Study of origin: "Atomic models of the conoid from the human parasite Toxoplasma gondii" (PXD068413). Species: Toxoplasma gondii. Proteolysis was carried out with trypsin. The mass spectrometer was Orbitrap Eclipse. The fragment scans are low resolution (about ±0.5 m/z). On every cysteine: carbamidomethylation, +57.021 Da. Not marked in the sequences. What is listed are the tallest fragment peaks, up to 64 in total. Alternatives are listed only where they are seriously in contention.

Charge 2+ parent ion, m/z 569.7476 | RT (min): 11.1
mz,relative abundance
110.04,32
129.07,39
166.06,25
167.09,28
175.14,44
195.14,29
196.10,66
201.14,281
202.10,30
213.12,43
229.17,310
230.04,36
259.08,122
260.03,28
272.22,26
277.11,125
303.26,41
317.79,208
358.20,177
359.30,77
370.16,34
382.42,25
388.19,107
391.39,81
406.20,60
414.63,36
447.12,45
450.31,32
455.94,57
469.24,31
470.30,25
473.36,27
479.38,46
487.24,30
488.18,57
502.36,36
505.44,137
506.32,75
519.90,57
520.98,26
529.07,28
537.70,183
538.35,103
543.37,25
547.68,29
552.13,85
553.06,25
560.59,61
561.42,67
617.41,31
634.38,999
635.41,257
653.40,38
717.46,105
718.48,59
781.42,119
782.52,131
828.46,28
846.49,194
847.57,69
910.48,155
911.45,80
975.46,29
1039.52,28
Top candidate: VEEM(ox)PSM(ox)QR
Assignment confidence: 99%
Lower-ranked matches: none found
Modifications: oxidation on M4 and oxidation on M7 | Chemical formula: C44H75N13O18S2 | Bond coverage: 7 of 8 | Species: Toxoplasma gondii | Measured neutral mass: 1137.481 Da | Order taken from the database: P5-S6
Peak annotations: y1 at 175.14, a2 at 201.14, b2 at 229.17, y2 at 303.26, y5 2+ at 317.79, b3 at 358.20, y6 2+ at 391.39, y3 at 450.31, b4-H2O at 487.24, b4 at 505.44, y5-NH3 at 617.41, y5 at 634.38, y5 13C at 635.41, y6 at 781.42, y7 at 910.48, y7 13C at 911.45, y8 at 1039.52